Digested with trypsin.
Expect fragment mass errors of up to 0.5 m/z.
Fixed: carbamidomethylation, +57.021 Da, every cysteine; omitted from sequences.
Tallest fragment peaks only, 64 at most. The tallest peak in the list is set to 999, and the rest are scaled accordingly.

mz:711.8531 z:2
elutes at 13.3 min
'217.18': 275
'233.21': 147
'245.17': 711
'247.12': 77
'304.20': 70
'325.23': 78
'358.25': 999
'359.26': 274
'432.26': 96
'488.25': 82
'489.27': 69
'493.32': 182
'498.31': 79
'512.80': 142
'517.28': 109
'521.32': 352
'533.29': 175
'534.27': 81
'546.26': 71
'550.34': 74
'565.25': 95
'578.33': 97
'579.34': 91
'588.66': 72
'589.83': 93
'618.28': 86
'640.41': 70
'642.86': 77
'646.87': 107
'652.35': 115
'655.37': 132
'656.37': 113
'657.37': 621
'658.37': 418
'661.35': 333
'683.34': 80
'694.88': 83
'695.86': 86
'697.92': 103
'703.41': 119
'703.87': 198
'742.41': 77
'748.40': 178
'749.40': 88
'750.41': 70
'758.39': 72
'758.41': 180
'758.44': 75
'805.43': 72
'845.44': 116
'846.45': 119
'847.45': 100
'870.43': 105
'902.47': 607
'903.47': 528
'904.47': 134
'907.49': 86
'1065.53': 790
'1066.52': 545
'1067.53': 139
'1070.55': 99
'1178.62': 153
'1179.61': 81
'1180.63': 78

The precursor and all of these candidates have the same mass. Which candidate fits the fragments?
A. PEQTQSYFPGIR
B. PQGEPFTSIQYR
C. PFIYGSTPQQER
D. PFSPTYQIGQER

Candidate C. Match counts for b and y ions: 1 for A, 2 for B, 14 for C and 7 for D.

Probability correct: 99%
Interpreted peaks:
304.20	y2 +ER
432.26	y3 +Q
657.37	y5 +PQ
758.41	y6 +T
845.44	y7 +S
902.47	y8 +G
1065.53	y9 +Y
533.29	y9²⁺
1178.62	y10 +I
589.83	y10²⁺
245.17	b2 +PF
358.25	b3 +I
521.32	b4 +Y
578.33	b5 +G
640.41	y5-NH3
748.40	b7-H2O
217.18	a2
493.32	a4
550.34	a5
359.26	b3 iso1
749.40	b7-H2O iso1
1066.52	y9 iso1
1179.61	y10 iso1